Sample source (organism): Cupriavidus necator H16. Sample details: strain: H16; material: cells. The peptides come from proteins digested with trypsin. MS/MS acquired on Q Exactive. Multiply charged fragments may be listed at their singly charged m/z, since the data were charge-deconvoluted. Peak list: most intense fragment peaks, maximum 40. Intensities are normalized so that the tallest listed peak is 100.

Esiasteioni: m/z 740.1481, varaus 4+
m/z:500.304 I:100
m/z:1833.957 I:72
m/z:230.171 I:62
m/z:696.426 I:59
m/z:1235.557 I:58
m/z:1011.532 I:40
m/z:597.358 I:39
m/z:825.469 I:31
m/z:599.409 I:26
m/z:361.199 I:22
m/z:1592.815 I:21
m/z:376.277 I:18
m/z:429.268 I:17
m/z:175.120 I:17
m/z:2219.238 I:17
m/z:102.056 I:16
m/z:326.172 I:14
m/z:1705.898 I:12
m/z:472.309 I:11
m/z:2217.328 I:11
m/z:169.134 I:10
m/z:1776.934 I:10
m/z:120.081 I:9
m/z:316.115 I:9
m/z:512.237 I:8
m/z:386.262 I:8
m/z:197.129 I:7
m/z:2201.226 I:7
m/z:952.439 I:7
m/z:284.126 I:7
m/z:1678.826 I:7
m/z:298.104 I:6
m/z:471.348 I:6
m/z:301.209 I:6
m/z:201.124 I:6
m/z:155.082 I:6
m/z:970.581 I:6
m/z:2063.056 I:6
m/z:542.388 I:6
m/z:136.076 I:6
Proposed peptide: (+229.16)-AAGAPVEADIGALK(+229.16)PGEMMTVEWR
Chance of being right: 0.99
Could also be: none in contention
Mods: a TMT 6/10/11-plex tag on the N-terminus and a TMT 6/10/11-plex tag on K14
Chemical formula: C125[13C]8H215N31[15N]2O38S2
Monoisotopic mass: 2956.5556 Da
Species: Cupriavidus necator
Order taken from the database: A2-G3, A8-D9, P15-E17, M18-E22
Fragment matches:
* 175.120 = y1
* 361.199 = y2
* 952.439 = y7
* 1235.557 = y10
* 1592.815 = y11
* 1705.898 = y12
* 1776.934 = y13
* 1833.957 = y14
* 301.209 = b1
* 429.268 = b3
* 500.304 = b4
* 597.358 = b5
* 696.426 = b6
* 825.469 = b7
* 1011.532 = b9
* 472.309 = a4
* 155.082 = internal PG
* 169.134 = internal PV-CO
* 197.129 = internal PV
* 201.124 = internal TV
* 284.126 = internal PGE
* 298.104 = internal EAD-H2O
* 316.115 = internal EAD
* 326.172 = internal PVE
* 471.348 = internal LK(+229.16)
* 512.237 = internal PVEAD
* 542.388 = internal ALK(+229.16)
* 599.409 = internal GALK(+229.16)
* 102.056 = Imm-E
* 230.171 = tag ion